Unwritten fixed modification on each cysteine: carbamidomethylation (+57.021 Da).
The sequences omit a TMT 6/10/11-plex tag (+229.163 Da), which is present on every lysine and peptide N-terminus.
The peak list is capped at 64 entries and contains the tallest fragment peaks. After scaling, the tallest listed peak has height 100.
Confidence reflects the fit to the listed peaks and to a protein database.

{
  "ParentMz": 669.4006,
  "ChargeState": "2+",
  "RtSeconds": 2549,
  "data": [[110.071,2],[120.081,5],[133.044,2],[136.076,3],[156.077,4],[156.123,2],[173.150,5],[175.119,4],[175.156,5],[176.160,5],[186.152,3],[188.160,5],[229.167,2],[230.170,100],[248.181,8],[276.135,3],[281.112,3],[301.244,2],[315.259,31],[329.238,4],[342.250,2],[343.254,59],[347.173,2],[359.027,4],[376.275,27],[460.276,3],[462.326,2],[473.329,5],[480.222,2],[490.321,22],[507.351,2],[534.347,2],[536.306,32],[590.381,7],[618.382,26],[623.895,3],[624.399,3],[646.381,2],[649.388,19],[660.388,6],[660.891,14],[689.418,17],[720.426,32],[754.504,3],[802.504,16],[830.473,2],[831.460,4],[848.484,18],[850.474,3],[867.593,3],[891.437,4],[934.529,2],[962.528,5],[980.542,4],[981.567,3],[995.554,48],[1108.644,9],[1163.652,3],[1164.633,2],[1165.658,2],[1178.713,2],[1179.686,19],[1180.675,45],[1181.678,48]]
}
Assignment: IFQALCK
Reliability: 0.85
Other contenders: LFQAICK [0.15]
I/L variants: identical fragment masses.
Molecular formula: C56[13C]8H106N12[15N]2O14S | Precursor mass error: -5.7 ppm | Intensity explained: 67% | Bond coverage: 6 of 6 | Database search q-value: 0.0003 | Residues the ladder does not order: none
Annotation, taking the likeliest candidate: immonium F = 120.081, immonium C(cam) = 133.044, tag ion = 230.170, FQ internal = 276.135, a1 = 315.259, b1 = 343.254, FQA internal = 347.173, y1 = 376.275, a2 = 462.326, b2 = 490.321, y2 = 536.306, a3 = 590.381, b3 = 618.382, y3 = 649.388, p-17(2+) = 660.891, b4 = 689.418, y4 = 720.426, b5 = 802.504, y5-17 = 831.460, y5 = 848.484, b6 = 962.528, y6 = 995.554

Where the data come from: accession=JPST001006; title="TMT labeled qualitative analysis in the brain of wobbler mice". The sample material stems from Mus musculus. The sample: material: brain; tmt mix: wobbler and wild type; fraction: 12. Cleaved with trypsin. The mass spectrometer used for acquisition was Q Exactive.